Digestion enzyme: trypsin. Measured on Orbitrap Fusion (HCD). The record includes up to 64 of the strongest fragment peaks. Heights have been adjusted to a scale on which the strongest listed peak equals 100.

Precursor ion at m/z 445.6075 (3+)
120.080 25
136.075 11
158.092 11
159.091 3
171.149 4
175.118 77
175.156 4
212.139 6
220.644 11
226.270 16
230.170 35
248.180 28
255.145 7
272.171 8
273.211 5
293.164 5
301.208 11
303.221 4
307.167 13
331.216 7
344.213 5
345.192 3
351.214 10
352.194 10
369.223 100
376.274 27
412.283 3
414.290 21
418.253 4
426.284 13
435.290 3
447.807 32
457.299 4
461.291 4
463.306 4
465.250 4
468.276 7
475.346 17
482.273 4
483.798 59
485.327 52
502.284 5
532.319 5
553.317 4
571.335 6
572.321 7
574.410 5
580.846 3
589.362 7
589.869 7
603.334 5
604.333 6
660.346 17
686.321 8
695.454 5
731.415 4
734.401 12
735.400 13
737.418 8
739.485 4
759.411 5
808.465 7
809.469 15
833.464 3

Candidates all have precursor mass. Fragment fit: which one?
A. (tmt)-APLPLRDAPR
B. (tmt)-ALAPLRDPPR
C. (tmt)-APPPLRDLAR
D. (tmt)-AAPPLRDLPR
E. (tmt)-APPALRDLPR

The answer is (tmt)-ALAPLRDPPR, option B.

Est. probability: 99%
Marked peaks: 175.118 (y1), 272.171 (y2), 369.223 (y3), 301.208 (b1), 414.290 (b2), 485.327 (b3), 426.284 (b6^2+), 483.798 (b7^2+), 532.319 (b8^2+), 580.846 (b9^2+), 158.092 (y1-NH3), 255.145 (y2-NH3), 351.214 (y3-H2O), 352.194 (y3-NH3), 833.464 (y7-NH3), 273.211 (a1), 482.273 (internal-PLRD), 230.170 (tag ion)